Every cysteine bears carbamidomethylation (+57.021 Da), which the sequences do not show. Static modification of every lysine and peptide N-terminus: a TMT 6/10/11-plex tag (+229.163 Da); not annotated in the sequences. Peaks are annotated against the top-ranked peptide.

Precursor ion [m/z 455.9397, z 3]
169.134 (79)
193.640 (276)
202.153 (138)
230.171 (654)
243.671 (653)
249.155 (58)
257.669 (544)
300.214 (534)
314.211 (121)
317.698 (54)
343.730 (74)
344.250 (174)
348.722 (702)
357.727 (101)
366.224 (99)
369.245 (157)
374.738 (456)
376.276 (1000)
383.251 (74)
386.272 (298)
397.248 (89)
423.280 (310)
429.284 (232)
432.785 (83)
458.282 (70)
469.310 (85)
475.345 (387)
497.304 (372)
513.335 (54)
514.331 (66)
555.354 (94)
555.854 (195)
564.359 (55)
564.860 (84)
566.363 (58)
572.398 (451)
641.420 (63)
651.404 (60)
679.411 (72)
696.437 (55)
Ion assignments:
376.28	y1 +K
475.35	y2 +V
572.40	y3 +P
386.27	b1 +R
193.64	b1^2+
514.33	b2 +Q
257.67	b2^2+
314.21	b3^2+ +I
641.42	y4-H3PO4
497.30	b2-NH3
249.16	b2-NH3^2+
696.44	b4-H3PO4
348.72	b4-H3PO4^2+
397.25	b5-H3PO4^2+
423.28	precursor-H3PO4^3+
230.17	whole tag
Likeliest peptide: RQIS(+79.97)PVK
Confidence: very strong
Other candidates: nothing close
Modified residues: phosphorylation on S4; Precursor mass error: +1.9 ppm; Protein's organism: Mus musculus; Measured neutral mass: 1364.797 Da

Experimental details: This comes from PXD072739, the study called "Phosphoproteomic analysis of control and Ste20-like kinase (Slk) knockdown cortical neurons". Sample: Mus musculus. The sample: material: cultured cortical neurons; time: 14-15 days in vitro; medium: Basal Medium Eagle with B-27, FBS, glucose, L-glutamine; extract: phosphopeptide enrichment; mixed conditions: control vector (channels 126-128C) and Slk knockdown shRNA (channels 129N-131). The enzyme used for digestion was trypsin. Mass spectrometer: Q Exactive. Fragmentation method: HCD.